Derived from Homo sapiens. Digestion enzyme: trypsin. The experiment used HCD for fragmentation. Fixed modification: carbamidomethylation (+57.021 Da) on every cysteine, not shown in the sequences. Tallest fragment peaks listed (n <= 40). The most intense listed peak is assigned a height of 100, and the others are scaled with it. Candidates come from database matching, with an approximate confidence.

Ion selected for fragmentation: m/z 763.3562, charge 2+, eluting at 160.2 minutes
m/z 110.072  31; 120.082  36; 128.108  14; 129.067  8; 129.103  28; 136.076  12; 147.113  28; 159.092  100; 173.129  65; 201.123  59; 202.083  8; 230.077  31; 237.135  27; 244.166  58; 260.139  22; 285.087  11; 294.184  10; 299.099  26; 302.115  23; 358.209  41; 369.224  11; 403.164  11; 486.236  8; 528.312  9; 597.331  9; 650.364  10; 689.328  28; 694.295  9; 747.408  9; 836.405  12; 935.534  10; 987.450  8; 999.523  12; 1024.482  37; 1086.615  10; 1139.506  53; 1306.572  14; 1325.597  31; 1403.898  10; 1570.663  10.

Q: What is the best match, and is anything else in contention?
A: VTWDSTFCAVN[Deamidated]PK (confidence 99%)

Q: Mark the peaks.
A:
ion	m/z
imm(W)	159.092
a2	173.129
b2	201.123
y2	244.166
y10	1139.506
y9	1024.482
imm(F)	120.082
y11	1325.597
y1-H2O	129.103
y1	147.113
y6	689.328
internal WD	302.115
y7	836.405
internal TWD	403.164

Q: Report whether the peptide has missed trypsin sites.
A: No.